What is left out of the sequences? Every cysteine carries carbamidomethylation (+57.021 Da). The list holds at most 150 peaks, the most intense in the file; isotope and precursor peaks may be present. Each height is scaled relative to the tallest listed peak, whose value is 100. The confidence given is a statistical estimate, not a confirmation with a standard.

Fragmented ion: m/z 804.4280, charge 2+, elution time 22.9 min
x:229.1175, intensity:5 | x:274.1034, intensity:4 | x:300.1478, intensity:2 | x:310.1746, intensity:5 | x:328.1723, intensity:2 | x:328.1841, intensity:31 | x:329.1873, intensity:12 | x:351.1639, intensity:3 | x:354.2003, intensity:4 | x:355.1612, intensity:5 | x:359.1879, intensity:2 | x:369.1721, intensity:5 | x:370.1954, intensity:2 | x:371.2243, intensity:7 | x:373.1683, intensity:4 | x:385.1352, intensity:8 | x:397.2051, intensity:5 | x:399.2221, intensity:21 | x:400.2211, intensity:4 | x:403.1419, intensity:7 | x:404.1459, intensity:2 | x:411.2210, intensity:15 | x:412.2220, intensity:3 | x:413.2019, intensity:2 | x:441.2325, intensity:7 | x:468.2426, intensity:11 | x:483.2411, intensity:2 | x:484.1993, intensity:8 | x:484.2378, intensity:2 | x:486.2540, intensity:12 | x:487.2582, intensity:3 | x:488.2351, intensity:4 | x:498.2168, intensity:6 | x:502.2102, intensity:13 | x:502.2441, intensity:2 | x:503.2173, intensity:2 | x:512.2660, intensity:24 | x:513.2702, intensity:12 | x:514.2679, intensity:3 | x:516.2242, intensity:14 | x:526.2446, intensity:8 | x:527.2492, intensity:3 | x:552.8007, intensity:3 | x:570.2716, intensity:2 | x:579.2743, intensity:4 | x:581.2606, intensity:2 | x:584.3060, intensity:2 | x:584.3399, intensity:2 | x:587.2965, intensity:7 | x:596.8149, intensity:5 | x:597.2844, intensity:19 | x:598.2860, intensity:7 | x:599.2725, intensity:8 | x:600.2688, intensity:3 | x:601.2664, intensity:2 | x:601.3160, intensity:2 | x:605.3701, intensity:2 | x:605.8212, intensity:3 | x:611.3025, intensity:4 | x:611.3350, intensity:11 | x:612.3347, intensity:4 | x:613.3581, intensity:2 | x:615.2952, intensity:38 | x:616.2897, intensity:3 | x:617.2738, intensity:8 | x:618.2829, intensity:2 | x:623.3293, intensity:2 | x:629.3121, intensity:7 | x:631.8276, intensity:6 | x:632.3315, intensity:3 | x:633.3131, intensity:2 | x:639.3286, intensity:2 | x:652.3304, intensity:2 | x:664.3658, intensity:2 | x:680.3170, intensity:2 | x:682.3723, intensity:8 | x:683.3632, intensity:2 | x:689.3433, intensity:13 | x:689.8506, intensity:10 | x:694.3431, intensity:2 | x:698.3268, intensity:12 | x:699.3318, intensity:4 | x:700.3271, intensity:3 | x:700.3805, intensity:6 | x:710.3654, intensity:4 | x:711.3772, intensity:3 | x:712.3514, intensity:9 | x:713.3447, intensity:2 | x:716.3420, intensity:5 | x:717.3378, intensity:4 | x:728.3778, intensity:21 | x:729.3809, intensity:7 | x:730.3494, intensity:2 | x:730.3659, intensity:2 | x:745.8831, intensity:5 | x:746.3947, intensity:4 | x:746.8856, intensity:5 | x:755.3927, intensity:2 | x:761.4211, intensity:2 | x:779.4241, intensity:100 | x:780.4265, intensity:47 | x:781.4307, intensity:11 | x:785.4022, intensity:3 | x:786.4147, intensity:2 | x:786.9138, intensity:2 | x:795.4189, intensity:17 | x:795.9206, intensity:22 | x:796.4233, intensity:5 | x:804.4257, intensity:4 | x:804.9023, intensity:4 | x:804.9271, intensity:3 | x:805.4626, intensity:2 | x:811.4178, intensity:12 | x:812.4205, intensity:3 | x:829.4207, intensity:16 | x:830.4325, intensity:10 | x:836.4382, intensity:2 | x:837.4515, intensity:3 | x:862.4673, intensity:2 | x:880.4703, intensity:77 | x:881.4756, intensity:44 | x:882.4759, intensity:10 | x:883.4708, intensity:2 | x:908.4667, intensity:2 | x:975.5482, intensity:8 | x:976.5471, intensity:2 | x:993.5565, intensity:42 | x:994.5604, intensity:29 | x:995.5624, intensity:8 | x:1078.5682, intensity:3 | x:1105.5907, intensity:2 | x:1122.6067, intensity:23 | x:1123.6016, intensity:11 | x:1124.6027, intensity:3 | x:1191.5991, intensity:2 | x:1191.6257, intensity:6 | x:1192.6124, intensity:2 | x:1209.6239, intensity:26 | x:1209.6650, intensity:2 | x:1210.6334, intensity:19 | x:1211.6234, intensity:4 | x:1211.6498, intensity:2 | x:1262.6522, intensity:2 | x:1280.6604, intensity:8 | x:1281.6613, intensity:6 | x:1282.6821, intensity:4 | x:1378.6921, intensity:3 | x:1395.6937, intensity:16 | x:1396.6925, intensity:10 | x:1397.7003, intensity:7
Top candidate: VIDASELTPAVTTYK (99%)
Mods: none
Elemental formula: C72H118N16O25
Calculated monoisotopic mass: 1606.8454 Da
Backbone bonds with an ion: 12 of 14
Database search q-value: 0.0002
Explained peaks:
* 310.1746 = y2+
* 411.2210 = y3+
* 512.2660 = y4+
* 611.3350 = y5+
* 682.3723 = y6+
* 779.4241 = y7+
* 880.4703 = y8+
* 993.5565 = y9+
* 1122.6067 = y10+
* 1209.6239 = y11+
* 1280.6604 = y12+
* 1395.6937 = y13+
* 328.1841 = b3+
* 399.2221 = b4+
* 486.2540 = b5+
* 615.2952 = b6+
* 728.3778 = b7+
* 829.4207 = b8+
* 664.3658 = y6-H2O+
* 761.4211 = y7-H2O+
* 862.4673 = y8-H2O+
* 975.5482 = y9-H2O+
* 552.8007 = y10-H2O++
* 1191.6257 = y11-H2O+
* 1262.6522 = y12-H2O+
* 631.8276 = y12-H2O++
* 689.3433 = y13-H2O++
* 745.8831 = y14-H2O++
* 468.2426 = b5-H2O+
* 597.2844 = b6-H2O+
* 710.3654 = b7-H2O+
* 811.4178 = b8-H2O+
* 908.4667 = b9-H2O+
* 1078.5682 = b11-H2O+
* 371.2243 = a4+
* 587.2965 = a6+
* 700.3805 = a7+
* 795.4189 = parent-H2O++
* 795.9206 = parent-NH3++
* 804.4257 = parent++
* 229.1175 = int. ID
* 274.1034 = int. DAS
* 403.1419 = int. DASE
* 441.2325 = int. ELTP
* 329.1873 = b3+ isotope
* 404.1459 = int. DASE isotope
* 412.2220 = y3+ isotope
* 487.2582 = b5+ isotope
* 513.2702 = y4+ isotope
* 598.2860 = b6-H2O+ isotope
* 612.3347 = y5+ isotope
* 632.3315 = y12-H2O++ isotope
* 689.8506 = y13-H2O++ isotope
* 729.3809 = b7+ isotope
* 780.4265 = y7+ isotope
* 781.4307 = y7+ 2nd isotope
* 796.4233 = parent-NH3++ isotope
* 804.9271 = parent++ isotope
* 812.4205 = b8-H2O+ isotope
* 881.4756 = y8+ isotope
* 882.4759 = y8+ 2nd isotope
* 976.5471 = y9-H2O+ isotope
* 994.5604 = y9+ isotope
* 995.5624 = y9+ 2nd isotope
* 1123.6016 = y10+ isotope
* 1124.6027 = y10+ 2nd isotope
* 1210.6334 = y11+ isotope
* 1281.6613 = y12+ isotope
* 1396.6925 = y13+ isotope
* 1397.7003 = y13+ 2nd isotope

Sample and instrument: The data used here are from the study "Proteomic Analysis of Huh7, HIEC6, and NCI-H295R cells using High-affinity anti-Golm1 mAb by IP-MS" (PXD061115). Sample from Homo sapiens. Immunoprecipitation coupled to mass spectrometry was used to find proteins interacting with Golm1 (GP73). A high-affinity anti-Golm1 monoclonal antibody or control IgG was used to pull down proteins from human cell line lysates, and proteins enriched in or exclusive to the Golm1 pull-down were considered putative partners. Sample conditions: strain: NCI-H295R; treatment: control IgG pull-down; extract: immunoprecipitation. Protease: trypsin. These spectra were measured on Bruker Daltonics timsTOF series.